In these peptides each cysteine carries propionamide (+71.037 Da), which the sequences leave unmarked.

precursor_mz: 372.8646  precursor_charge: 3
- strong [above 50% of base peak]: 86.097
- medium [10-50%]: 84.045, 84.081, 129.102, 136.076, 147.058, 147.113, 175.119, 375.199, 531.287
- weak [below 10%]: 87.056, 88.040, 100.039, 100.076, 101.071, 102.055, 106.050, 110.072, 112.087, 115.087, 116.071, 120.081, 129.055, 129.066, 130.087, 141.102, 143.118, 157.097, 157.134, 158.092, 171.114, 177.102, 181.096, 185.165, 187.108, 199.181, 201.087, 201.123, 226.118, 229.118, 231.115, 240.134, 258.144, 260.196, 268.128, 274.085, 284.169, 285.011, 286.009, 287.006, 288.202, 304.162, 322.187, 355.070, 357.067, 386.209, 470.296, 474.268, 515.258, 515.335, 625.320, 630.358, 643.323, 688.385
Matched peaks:
Imm-E-H2O: 84.045
Imm-K-NH3: 84.081
Imm-E: 102.055
Imm-R-NH3: 112.087
b2(2+): 158.092
y1: 175.119
y2: 304.162
y3: 375.199
y4: 474.268
b4: 515.258
y5: 531.287
b6: 643.323
Putative peptide: KWEAAGVAER
Chance of being right: 0.99
Modified residues: none
Calculated mass: 1115.5724 Da
Precursor error: -0.3 ppm
Matched intensity: 29%
Backbone bonds with an ion: 7 of 9
Neutral mass: 1115.572 Da
Stretches of unproven order: K1-W2, E3-A4

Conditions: The sample was obtained from Bos taurus. The sample: strain: German Holstein; material: kidney cortex and medulla; medium: total mixed ration, 15% crude protein. The protein sample was treated with trypsin for digestion. Recorded on Q Exactive HF.